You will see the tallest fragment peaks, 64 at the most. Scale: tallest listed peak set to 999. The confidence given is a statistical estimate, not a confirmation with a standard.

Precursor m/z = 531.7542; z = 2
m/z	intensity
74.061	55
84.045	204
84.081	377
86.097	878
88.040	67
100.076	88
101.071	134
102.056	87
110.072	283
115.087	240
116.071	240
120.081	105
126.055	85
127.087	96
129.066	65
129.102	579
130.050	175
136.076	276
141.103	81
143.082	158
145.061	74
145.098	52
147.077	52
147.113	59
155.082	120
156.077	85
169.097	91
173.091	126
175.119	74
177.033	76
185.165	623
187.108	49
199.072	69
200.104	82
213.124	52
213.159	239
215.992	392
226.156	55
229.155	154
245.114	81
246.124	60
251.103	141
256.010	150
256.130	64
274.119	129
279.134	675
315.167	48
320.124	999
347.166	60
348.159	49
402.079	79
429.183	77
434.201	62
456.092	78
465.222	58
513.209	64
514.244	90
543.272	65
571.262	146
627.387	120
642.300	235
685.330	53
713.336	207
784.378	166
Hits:
1) AAGAYHAAAPY	99%
Monoisotopic mass: 1061.4930 Da
Precursor error: +0.8 ppm
Intensity explained: 24%
Protein: Cuticle protein 16.5 (HERILL_LOCUS4026, A0A7R8UHP5)
Protein positions: 128-138
Species: Hermetia illucens
Order taken from the database: A4-Y5, P10-Y11
What each peak is:
279.134	y2
110.072	imm H
136.076	imm Y
115.087	a2
642.300	b7
713.336	b8
784.378	b9
143.082	b2
571.262	b6
200.104	b3
543.272	a6
434.201	b5

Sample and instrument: Species: Hermetia illucens. Note that the peptides were measured with no protease digestion. Instrument: Q Exactive HF-X (fragmentation by HCD).